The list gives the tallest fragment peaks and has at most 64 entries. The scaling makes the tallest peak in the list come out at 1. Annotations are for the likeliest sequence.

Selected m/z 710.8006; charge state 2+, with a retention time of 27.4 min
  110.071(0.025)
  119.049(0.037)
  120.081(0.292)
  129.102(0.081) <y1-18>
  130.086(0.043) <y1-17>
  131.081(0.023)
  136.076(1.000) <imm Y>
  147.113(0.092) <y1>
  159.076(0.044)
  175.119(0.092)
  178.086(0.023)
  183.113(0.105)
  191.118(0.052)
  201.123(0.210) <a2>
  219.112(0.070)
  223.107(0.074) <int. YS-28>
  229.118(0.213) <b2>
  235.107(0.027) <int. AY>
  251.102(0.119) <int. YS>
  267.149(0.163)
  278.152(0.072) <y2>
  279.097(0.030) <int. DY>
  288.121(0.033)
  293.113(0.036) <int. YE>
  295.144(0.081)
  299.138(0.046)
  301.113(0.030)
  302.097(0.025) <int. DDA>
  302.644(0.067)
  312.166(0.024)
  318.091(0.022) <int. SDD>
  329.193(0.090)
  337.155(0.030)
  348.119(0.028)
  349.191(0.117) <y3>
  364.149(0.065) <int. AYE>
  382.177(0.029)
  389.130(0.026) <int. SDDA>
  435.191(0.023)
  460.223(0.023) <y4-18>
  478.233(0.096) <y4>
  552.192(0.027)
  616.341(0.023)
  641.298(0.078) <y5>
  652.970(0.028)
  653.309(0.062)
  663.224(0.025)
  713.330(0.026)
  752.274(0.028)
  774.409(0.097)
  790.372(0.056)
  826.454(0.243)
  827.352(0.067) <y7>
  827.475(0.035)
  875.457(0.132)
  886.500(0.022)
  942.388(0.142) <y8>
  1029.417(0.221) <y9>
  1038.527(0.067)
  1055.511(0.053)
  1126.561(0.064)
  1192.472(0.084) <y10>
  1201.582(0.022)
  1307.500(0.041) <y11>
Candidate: LDYSDDAYEAMK
Confidence in the match: near certain
Runners-up: none found
Calculated mass: 1419.5864 Da
Precursor mass error: +0.2 ppm
Intensity explained: 55%
Bond coverage: 10 of 11
From protein: Mitochondrial import receptor subunit tom34 (EmuJ_000887500, A0A068Y8X6)
Residues: 207-218
Neutral mass: 1419.587 Da

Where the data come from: Sampled organism(s): Echinococcus multilocularis. The sample: material: metacestode vesicle tissue; method: nanoLC C18, Q Exactive, data-dependent label-free. The proteins were cleaved with trypsin. Dissociation method: HCD.